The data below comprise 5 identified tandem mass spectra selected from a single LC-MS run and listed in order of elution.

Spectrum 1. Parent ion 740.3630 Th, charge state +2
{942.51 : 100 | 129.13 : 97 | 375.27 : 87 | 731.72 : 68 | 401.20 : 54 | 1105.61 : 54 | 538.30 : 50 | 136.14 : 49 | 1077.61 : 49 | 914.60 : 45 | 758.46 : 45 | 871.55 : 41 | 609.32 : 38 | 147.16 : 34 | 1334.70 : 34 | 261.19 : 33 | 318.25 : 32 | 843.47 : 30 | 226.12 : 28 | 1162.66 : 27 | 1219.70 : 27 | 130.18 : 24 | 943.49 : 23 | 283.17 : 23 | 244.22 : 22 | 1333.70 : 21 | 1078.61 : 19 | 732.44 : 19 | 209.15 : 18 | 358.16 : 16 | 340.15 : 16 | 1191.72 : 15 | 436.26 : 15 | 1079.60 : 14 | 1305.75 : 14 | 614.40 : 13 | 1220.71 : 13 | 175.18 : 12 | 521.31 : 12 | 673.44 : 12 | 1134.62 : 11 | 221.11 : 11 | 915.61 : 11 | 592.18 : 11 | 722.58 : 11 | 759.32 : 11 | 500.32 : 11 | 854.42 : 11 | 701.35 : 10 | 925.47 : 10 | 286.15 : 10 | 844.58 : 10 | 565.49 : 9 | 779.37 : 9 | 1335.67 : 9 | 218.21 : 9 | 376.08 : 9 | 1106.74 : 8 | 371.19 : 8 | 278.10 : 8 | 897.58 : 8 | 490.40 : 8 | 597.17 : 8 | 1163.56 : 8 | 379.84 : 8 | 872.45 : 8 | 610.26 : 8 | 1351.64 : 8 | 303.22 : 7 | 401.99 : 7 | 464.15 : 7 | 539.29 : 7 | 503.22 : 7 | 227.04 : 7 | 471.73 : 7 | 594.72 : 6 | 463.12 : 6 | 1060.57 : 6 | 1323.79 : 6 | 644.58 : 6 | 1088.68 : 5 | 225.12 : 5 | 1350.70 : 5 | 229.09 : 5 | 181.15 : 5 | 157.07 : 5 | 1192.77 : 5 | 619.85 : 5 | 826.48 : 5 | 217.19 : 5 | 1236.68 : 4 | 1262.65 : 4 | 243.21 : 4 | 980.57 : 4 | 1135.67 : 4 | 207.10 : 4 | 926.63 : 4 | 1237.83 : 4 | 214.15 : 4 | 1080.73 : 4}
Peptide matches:
#1 REDVNSGLAYGGNK (0.99)
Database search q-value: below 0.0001
Protein's organism: Mycolicibacterium smegmatis
Neutral mass: 1478.711 Da
Order taken from the database: none
Fragment assignments: 129.13: a(1) | 136.14: imm Y | 147.16: y(1) | 243.21: y(2)-H2O | 244.22: y(2)-NH3 | 261.19: y(2) | 286.15: b(2) | 318.25: y(3) | 358.16: y(4)-NH3 | 375.27: y(4) | 376.08: y(4) 13C | 379.84: b(7)^2+ | 401.20: b(3) | 436.26: b(8)^2+ | 500.32: b(4) | 521.31: y(5)-NH3 | 538.30: y(5) | 539.29: y(5) 13C | 609.32: y(6) | 610.26: y(6) 13C | 614.40: b(5) | 673.44: a(6) | 701.35: b(6) | 722.58: y(7) | 731.72: prec-H2O^2+ | 758.46: b(7) | 759.32: b(7) 13C | 779.37: y(8) | 843.47: a(8) | 854.42: b(8)-NH3 | 871.55: b(8) | 872.45: b(8) 13C | 925.47: b(9)-NH3 | 926.63: b(9)-NH3 13C | 942.51: b(9) | 943.49: b(9) 13C | 980.57: y(10) | 1079.60: y(11) | 1080.73: y(11) 13C | 1088.68: b(10)-NH3 | 1105.61: b(10) | 1106.74: b(10) 13C | 1134.62: a(11) | 1162.66: b(11) | 1163.56: b(11) 13C | 1219.70: b(12) | 1220.71: b(12) 13C | 1323.79: y(13) | 1333.70: b(13)

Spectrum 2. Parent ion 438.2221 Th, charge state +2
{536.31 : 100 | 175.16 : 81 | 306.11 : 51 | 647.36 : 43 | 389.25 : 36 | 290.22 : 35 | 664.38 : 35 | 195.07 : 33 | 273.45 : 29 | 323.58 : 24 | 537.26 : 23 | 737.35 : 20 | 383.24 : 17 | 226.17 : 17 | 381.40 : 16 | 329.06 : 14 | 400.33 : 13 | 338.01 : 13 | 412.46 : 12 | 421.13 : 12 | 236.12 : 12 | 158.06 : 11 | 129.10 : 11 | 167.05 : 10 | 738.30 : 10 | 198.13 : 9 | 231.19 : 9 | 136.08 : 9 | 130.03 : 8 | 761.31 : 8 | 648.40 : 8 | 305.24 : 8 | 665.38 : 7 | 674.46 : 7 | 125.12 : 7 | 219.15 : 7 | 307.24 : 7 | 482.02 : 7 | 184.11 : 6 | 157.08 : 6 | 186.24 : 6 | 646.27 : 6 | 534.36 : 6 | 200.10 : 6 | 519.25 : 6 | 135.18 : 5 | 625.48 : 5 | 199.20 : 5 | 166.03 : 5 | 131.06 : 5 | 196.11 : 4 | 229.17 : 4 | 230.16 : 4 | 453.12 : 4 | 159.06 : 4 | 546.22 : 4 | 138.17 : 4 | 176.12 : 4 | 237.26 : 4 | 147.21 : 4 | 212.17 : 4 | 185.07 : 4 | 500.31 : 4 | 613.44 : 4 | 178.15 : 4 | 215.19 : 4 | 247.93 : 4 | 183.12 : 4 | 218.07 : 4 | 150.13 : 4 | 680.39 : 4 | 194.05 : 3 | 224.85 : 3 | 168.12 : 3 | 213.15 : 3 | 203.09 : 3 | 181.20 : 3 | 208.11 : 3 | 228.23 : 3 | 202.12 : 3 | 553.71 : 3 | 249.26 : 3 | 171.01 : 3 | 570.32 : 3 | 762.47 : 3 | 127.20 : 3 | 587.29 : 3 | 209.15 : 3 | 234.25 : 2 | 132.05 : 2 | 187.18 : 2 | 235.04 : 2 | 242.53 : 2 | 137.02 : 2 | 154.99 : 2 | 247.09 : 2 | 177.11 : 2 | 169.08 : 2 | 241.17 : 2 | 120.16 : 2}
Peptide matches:
#1 NPQFVDR (0.99)
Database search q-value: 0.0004
Protein's organism: Mycolicibacterium smegmatis
Neutral mass: 874.430 Da
Order taken from the database: none
Fragment assignments: 120.16: imm F | 158.06: y(1)-NH3 | 175.16: y(1) | 184.11: a(2) | 195.07: b(2)-NH3 | 212.17: b(2) | 290.22: y(2) | 381.40: y(6)^2+ | 389.25: y(3) | 519.25: y(4)-NH3 | 536.31: y(4) | 537.26: y(4) 13C | 647.36: y(5)-NH3 | 648.40: y(5)-NH3 13C | 664.38: y(5) | 665.38: y(5) 13C | 761.31: y(6) | 762.47: y(6) 13C

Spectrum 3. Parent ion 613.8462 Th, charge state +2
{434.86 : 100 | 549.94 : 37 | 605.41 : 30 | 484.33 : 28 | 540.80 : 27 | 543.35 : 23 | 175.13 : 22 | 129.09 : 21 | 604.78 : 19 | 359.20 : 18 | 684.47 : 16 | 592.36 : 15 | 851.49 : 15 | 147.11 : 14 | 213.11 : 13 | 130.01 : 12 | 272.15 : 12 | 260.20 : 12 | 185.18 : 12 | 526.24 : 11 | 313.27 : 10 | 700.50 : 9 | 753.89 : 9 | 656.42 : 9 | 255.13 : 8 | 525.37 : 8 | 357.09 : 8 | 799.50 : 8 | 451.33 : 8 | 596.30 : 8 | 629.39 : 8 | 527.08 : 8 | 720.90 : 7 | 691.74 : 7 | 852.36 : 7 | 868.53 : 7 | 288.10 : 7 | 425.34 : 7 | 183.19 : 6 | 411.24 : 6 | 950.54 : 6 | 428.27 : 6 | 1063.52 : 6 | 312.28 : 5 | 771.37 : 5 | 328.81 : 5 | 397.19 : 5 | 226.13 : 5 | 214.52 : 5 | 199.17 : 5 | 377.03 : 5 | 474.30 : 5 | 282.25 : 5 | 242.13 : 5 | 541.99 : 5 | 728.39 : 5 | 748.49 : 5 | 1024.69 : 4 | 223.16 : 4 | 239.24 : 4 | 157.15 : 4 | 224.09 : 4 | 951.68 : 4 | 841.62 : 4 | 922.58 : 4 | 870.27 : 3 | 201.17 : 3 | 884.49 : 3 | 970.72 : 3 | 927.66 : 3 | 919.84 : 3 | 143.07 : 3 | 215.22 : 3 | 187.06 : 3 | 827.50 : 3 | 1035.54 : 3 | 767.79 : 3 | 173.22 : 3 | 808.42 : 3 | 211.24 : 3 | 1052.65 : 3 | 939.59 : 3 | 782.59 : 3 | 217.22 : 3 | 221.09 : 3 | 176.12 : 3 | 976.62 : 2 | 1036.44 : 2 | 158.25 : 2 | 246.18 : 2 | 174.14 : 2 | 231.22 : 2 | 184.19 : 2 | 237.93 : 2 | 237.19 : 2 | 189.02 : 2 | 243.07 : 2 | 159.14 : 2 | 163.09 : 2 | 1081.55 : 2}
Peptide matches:
#1 RRDDLPDVLK (0.99)
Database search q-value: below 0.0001
Protein's organism: Mycolicibacterium smegmatis
Neutral mass: 1225.678 Da
Order taken from the database: none
Fragment assignments: 129.09: a(1) or y(1)-H2O | 147.11: y(1) | 260.20: y(2) | 313.27: b(2) | 359.20: y(3) | 411.24: b(3)-NH3 | 428.27: b(3) | 434.86: b(7)^2+ | 474.30: y(4) | 484.33: b(8)^2+ | 525.37: b(4)-H2O | 526.24: b(4)-NH3 | 540.80: b(9)^2+ | 543.35: b(4) | 604.78: prec-H2O^2+ | 656.42: b(5) | 684.47: y(6) | 799.50: y(7) | 851.49: b(7)-NH3 | 852.36: b(7)-NH3 13C | 868.53: b(7) | 939.59: a(8) | 950.54: b(8)-NH3 | 951.68: b(8)-NH3 13C | 1063.52: b(9)-NH3

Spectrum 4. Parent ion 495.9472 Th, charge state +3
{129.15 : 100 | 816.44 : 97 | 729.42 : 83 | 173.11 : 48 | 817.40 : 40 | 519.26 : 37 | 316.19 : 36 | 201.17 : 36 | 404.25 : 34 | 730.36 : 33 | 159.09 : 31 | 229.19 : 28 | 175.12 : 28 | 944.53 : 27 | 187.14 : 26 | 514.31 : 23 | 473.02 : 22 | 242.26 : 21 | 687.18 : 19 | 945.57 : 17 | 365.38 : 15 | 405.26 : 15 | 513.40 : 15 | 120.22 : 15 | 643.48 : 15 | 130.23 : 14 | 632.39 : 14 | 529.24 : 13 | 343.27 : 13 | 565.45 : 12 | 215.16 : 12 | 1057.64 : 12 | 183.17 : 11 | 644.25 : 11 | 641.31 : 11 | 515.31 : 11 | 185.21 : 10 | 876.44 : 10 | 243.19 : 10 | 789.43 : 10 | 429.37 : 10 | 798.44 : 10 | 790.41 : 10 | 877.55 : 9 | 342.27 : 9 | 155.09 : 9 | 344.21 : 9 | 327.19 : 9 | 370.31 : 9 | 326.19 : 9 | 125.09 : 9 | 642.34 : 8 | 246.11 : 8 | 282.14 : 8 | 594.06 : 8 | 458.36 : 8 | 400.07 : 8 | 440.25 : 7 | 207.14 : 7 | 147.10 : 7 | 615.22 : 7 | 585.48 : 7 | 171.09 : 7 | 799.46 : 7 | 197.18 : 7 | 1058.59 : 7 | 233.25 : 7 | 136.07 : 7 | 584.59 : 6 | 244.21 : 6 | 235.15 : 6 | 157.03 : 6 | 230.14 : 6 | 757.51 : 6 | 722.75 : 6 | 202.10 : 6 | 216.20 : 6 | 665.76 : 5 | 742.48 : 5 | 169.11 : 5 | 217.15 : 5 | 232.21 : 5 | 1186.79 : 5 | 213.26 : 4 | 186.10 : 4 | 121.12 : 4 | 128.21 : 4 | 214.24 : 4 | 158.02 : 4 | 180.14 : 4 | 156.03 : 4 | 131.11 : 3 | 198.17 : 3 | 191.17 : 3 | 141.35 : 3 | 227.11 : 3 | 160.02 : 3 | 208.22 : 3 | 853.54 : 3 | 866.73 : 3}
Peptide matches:
#1 LSVELKSPLDTQR (0.99)
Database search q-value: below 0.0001
Neutral mass: 1484.820 Da
Order taken from the database: T11-Q12
Fragment assignments: 173.11: a(2) | 175.12: y(1) | 183.17: b(2)-H2O | 201.17: b(2) | 327.19: b(6)-NH3^2+ or b(6)-H2O^2+ | 365.38: y(6)^2+ | 370.31: b(7)-H2O^2+ | 404.25: y(3) | 429.37: b(4) or y(11)^3+ | 473.02: y(8)^2+ | 514.31: a(5) | 519.26: y(4) | 529.24: y(9)^2+ | 594.06: y(10)^2+ | 632.39: y(5) | 643.48: y(11)^2+ | 687.18: y(12)^2+ | 729.42: y(6) | 730.36: y(6) 13C | 757.51: b(7) | 798.44: y(7)-H2O | 816.44: y(7) | 817.40: y(7) 13C | 944.53: y(8) | 945.57: y(8) 13C | 1057.64: y(9) | 1058.59: y(9) 13C | 1186.79: y(10)

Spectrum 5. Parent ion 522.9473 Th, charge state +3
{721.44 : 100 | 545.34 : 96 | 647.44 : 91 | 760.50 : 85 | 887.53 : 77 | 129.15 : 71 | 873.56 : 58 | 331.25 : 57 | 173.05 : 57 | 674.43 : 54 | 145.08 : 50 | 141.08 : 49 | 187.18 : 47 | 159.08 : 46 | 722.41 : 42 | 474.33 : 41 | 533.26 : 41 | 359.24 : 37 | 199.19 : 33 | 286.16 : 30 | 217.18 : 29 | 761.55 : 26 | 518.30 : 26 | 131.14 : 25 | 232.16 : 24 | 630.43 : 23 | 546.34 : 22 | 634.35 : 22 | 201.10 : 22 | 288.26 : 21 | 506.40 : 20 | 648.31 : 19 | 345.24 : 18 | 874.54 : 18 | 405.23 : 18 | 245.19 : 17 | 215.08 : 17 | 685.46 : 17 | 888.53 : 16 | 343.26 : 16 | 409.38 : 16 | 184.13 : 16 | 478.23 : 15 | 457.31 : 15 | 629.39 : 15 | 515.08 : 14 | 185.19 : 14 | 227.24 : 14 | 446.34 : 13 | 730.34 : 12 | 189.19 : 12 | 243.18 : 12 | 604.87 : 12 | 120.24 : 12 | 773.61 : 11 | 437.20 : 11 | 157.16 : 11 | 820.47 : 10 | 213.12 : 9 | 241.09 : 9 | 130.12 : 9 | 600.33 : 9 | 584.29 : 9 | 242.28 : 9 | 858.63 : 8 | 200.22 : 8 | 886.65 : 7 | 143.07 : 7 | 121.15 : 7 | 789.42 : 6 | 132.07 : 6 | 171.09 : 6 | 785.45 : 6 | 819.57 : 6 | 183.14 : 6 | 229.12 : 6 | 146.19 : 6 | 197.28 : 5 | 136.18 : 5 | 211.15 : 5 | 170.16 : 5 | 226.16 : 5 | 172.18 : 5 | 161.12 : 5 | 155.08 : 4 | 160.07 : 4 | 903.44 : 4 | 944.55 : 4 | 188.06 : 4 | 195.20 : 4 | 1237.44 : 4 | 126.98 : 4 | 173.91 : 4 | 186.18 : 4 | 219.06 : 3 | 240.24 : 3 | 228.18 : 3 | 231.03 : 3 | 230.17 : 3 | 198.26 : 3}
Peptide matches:
#1 LKPFNFVSTSDVGR (0.90)
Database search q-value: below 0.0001
Protein's organism: Mycolicibacterium smegmatis
Neutral mass: 1565.820 Da
Order taken from the database: L1-P3, F4-N5, G13-R14
Fragment assignments: 120.24: imm F | 157.16: y(1)-H2O | 170.16: b(3)^2+ | 232.16: y(2) | 331.25: y(3) | 446.34: y(4) | 533.26: y(5) | 600.33: b(5) | 634.35: y(6) | 721.44: y(7) | 722.41: y(7) 13C | 730.34: b(6)-NH3 | 820.47: y(8)

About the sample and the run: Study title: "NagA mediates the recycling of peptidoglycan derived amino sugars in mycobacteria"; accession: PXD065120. Sample origin: Mycolicibacterium smegmatis. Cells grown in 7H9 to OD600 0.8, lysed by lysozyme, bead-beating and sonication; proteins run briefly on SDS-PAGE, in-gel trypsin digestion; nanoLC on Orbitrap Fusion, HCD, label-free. Conditions of this sample: material: whole cells; medium: Middlebrook 7H9; time: mid-exponential phase (OD600 0.8); genotype: wild type. Cleavage enzyme: trypsin. Data were collected on Orbitrap Fusion. Fragment masses are of low resolution, good to about 0.5 m/z.